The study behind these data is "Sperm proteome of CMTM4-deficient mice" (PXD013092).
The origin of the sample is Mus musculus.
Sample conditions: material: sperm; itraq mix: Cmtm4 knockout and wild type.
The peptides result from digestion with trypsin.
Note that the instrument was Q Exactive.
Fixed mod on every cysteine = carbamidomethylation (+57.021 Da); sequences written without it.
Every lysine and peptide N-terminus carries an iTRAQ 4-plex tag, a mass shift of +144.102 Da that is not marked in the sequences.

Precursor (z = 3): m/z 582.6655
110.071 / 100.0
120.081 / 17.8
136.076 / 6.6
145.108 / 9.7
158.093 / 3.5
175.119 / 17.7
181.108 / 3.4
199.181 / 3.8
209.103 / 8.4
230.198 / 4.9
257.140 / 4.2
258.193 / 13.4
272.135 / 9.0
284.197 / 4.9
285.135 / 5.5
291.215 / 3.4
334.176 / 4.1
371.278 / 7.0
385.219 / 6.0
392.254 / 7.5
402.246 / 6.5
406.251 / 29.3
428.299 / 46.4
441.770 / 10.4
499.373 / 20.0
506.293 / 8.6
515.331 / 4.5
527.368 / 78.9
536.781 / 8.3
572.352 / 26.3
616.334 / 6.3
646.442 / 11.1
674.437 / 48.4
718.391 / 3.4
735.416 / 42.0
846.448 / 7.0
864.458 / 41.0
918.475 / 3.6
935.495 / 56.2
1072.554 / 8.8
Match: LIGVFHAEYGLLNR (confidence 99%)
PTMs: only the fixed ones | Precursor error: +0.0 ppm | Share of listed intensity explained: 98% | Backbone bonds with an ion: 12 of 13 | Protein: Nipsnap homolog 3A (Nipsnap3a, B1AWZ3) | Protein positions: 180-193 | Order not shown by the fragments: L12-N13
What each peak is:
175.119 y1
402.246 y3
515.331 y4
572.352 y5
735.416 y6
864.458 y7
935.495 y8
1072.554 y9
536.781 y9++
258.193 b1
371.278 b2
428.299 b3
527.368 b4
674.437 b5
406.251 b6++
441.770 b7++
506.293 b8++
616.334 b10++
158.093 y1-NH3
272.135 y2-NH3
385.219 y3-NH3
718.391 y6-NH3
846.448 y7-H2O
918.475 y8-NH3
230.198 a1
499.373 a4
646.442 a5
181.108 HA-CO internal
209.103 HA internal
257.140 FH-CO internal
284.197 GLL internal
285.135 FH internal
334.176 YGL internal
110.071 immonium H
120.081 immonium F
136.076 immonium Y
145.108 intact tag